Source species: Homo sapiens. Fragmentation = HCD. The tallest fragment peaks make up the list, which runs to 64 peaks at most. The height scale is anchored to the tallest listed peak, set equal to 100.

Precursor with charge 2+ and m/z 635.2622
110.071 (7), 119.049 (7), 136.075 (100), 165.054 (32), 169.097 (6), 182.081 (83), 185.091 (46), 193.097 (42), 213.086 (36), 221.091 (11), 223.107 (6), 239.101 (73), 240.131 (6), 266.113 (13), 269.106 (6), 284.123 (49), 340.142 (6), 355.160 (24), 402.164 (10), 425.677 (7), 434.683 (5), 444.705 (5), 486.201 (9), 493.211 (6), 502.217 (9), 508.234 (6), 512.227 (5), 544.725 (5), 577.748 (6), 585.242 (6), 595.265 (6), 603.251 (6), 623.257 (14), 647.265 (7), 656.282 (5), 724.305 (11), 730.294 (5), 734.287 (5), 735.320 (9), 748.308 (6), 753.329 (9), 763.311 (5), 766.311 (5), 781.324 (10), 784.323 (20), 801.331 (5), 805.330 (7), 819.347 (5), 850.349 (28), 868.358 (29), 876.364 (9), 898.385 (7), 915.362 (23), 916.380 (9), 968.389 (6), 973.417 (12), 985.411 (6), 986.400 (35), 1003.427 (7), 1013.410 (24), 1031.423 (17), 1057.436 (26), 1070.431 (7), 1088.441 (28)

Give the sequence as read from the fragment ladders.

From precursor m/z 635.2622 and charge 2+, the neutral mass comes to 1268.510 Da.

y ions read from the C-terminal end; the starting point is water plus a proton (19.018):
y1 182.081: +163.063 = Y
y2 239.101: +57.020 = G
y3 402.164: +163.063 = Y
y 647.265: +245.101 = a mass that would fit M + N
y 784.323: +137.058 = H
y 915.362: +131.039 = M
y 986.400: +71.038 = A
y 1057.436: +71.036 = A
From the last y ion up to MH+: 212.08 = a mass that would fit D + P

b ions read from the N-terminal end; the starting point is a proton (1.007):
b2 213.086: +212.079 = a mass that would fit D + P
b3 284.123: +71.037 = A
b4 355.160: +71.037 = A
b5 486.201: +131.041 = M
b6 623.257: +137.056 = H
b7 724.305: +101.048 = T
b8 781.324: +57.019 = G
b9 868.358: +87.034 = S
b10 1031.423: +163.065 = Y
b11 1088.441: +57.018 = G
Gap from the last b ion to MH+ - H2O: 163.07 = Y

These steps get as far as [212.079]AAMHTGSYGY, leaving the gaps open.

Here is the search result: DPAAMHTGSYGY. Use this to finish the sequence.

DP accounts for the 212.079 gap (calc. 212.080).
The whole peptide comes to 1268.513 Da, against 1268.510 measured.

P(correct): 99%
Ions assigned:
136.075: Y immonium
182.081: y1
239.101: y2
284.123: b3
185.091: a2
213.086: b2
986.400: y9
868.358: b9
850.349: b9-H2O
1088.441: b11
1057.436: y10
1013.410: b10-H2O
355.160: b4
915.362: y8
784.323: y7
1031.423: b10
623.257: b6
266.113: b3-H2O
724.305: b7
221.091: y2-H2O
402.164: y3
781.324: b8
753.329: a8
486.201: b5
647.265: y6
1070.431: b11-H2O
110.071: H immonium
425.677: b9-H2O++
1003.427: a10
269.106: int MH
595.265: a6
968.389: y9-H2O
577.748: y11++
508.234: int PAAMH
169.097: int PA
340.142: int AMH
766.311: y7-H2O
763.311: b8-H2O
434.683: b9++
544.725: b11++